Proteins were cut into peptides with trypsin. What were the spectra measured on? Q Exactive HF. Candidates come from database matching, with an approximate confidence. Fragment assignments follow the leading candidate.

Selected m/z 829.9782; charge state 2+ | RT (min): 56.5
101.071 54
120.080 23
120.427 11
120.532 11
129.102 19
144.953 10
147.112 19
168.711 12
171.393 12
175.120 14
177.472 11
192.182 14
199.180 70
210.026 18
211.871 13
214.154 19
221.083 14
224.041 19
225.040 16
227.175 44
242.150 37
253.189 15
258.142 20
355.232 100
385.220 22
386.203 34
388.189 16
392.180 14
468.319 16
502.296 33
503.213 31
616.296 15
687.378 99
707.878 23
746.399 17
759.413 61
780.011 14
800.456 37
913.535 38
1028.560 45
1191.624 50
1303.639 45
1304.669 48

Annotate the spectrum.
y1 +K 147.112 | y4 +VQQ 502.296 | y6 +GQ 687.378 | y7 +L 800.456 | y8 +L 913.535 | y9 +D 1028.560 | y10 +Y 1191.624 | b2 +LI 227.175 | b3 +Q 355.232 | b4 +L 468.319 | b6 +YD 746.399 | y1-H2O 129.102 | y2-NH3 258.142 | y3-H2O 385.220 | y3-NH3 386.203 | y12-H2O²⁺ 707.878 | a2 199.180 | internal-IQ-CO 214.154 | internal-IQ 242.150 | internal-LYD 392.180 | imm. Q 101.071

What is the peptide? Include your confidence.
LIQLYDLLGQVQQK [very strong, 99%]

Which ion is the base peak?
For m/z 355.232, the assignment is b3: the first 3 residues (LIQ), charge 1+.

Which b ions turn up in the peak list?
b2, b3, b4 and b6.